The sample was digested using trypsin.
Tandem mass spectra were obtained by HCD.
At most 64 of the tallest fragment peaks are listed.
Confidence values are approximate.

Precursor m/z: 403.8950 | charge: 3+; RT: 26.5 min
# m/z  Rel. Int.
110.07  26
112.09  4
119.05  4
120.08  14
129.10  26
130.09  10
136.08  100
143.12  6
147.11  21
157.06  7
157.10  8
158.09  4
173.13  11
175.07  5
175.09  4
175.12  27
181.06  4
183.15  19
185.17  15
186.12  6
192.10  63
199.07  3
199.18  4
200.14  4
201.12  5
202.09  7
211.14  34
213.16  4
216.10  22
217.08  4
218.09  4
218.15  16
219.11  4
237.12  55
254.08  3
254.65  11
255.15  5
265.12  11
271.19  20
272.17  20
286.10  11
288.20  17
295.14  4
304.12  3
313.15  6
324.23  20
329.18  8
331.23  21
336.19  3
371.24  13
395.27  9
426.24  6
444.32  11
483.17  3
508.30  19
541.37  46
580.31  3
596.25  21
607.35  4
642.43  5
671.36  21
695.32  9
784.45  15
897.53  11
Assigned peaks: 110.07 imm. H | 112.09 imm. R-NH3 | 136.08 imm. Y | 157.10 a2+ | 158.09 y1-NH3+ | 175.12 y1+ | 186.12 y3++ | 254.65 y4++ | 272.17 y2+ | 295.14 b3-H2O+ | 313.15 b3+ | 329.18 internal SQL | 336.19 y5++ | 371.24 y3+ | 426.24 b4+ | 508.30 y4+ | 671.36 y5+ | 784.45 y6+ | 897.53 y7+
Match: PSQLLYHVPR (confidence 50%); alternatively PSQILYHVPR (confidence 50%)
Measured neutral mass: 1208.663 Da